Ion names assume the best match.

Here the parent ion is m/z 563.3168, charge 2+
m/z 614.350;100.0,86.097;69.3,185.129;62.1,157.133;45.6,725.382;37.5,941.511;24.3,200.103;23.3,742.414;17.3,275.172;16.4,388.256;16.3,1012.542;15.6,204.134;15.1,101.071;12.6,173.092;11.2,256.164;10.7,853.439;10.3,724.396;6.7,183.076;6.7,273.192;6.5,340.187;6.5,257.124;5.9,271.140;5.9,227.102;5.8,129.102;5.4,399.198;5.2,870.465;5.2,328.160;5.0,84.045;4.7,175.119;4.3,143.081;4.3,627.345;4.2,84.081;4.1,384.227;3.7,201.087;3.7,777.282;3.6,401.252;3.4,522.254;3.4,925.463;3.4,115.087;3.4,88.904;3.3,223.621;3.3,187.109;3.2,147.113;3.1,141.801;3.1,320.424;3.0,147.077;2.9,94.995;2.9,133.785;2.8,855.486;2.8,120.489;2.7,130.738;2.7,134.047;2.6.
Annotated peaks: 147.11 = y1 +K, 204.13 = y2 +G, 275.17 = y3 +A, 388.26 = y4 +L, 614.35 = y6 +PE, 742.41 = y7 +Q, 870.47 = y8 +Q, 941.51 = y9 +A, 1012.54 = y10 +A, 185.13 = b2 +IA, 256.16 = b3 +A, 384.23 = b4 +Q, 129.10 = y1-H2O, 187.11 = y2-NH3, 724.40 = y7-H2O, 725.38 = y7-NH3, 853.44 = y8-NH3, 157.13 = a2, 115.09 = internal AA-CO, 143.08 = internal AA, 200.10 = internal AQ, 227.10 = internal PE, 257.12 = internal QQ, 271.14 = internal AAQ, 328.16 = internal AQQ, 340.19 = internal PEL, 399.20 = internal AAQQ, 84.05 = imm E-H2O, 84.08 = imm K-NH3, 86.10 = imm L/I, 101.07 = imm Q
Top hit: IAAQQPELAGK
Match confidence: very strong
Chemical formula: C49H84N14O16; Calculated monoisotopic mass: 1124.6190 Da; Matched intensity: 87%; Cleavages seen: 9 of 10; Residues the ladder does not order: P6-E7

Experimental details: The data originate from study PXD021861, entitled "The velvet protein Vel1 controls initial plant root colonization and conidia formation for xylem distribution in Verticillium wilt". Sample organism: Verticillium dahliae JR2. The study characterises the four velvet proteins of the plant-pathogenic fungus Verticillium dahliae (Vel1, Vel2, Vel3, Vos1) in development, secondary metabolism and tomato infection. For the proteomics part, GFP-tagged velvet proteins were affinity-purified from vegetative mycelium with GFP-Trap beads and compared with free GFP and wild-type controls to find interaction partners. The sample: strain: JR2; material: mycelium; medium: potato dextrose medium; time: 72 h growth; extract: GFP-Trap affinity pull-down. The peptides result from digestion with trypsin. Instrument: Q Exactive HF. Where isotope peaks gave a fragment's charge, it was converted to its singly charged m/z.